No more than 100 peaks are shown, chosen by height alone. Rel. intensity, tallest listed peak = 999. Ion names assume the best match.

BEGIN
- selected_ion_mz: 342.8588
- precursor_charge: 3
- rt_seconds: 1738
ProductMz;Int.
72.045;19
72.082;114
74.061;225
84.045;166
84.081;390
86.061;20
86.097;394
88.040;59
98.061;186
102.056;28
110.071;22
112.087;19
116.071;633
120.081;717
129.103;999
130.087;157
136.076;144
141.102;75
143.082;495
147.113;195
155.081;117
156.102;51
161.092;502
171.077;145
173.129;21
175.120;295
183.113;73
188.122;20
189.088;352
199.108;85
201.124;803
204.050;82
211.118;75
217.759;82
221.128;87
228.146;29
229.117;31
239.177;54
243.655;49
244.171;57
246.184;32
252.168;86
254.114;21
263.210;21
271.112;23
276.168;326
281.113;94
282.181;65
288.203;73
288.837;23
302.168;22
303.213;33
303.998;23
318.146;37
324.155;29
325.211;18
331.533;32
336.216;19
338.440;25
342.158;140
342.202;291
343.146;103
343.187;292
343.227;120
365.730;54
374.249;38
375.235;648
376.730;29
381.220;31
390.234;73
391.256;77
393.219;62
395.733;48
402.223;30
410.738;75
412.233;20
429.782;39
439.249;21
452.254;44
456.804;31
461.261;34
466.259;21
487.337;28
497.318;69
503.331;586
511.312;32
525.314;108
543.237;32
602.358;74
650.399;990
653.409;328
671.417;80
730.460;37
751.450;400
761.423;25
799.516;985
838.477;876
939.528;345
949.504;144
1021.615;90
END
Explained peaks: y1 at 175.120, y2 at 276.168, y3 at 375.235, y3^2+ at 188.122, y4 at 503.331, y4^2+ at 252.168, y5 at 650.399, y6 at 751.450, y7 at 838.477, y8 at 939.528, b2 at 189.088, y4-NH3^2+ at 243.655, y7-H2O^2+ at 410.738, y8-H2O^2+ at 461.261, b2-H2O at 171.077, a2 at 161.092, internal VT-CO at 173.129, internal VT-H2O at 183.113, internal VT at 201.124, Imm-V at 72.082, Imm-T at 74.061, Imm-K-NH3 at 84.081, Imm-R-NH3 at 112.087, Imm-F at 120.081
Peptide call: STSTFKVTR
Assignment confidence: almost certain
Calculated monoisotopic mass: 1025.5506 Da; Error: +3.9 ppm; Bonds covered: 8 of 8; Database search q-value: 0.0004; Stretches of unproven order: none

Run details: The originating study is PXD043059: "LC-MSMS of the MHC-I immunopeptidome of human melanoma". The sample was sourced from Homo sapiens. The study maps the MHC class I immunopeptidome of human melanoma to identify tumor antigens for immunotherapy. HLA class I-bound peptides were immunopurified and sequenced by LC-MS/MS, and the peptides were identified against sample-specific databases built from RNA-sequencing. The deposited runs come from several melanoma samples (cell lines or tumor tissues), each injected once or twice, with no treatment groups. Recorded for this sample: extract: MHC class I immunoprecipitated peptides. Proteolytic digestion was not part of the sample preparation. Spectra were acquired on orbitrap.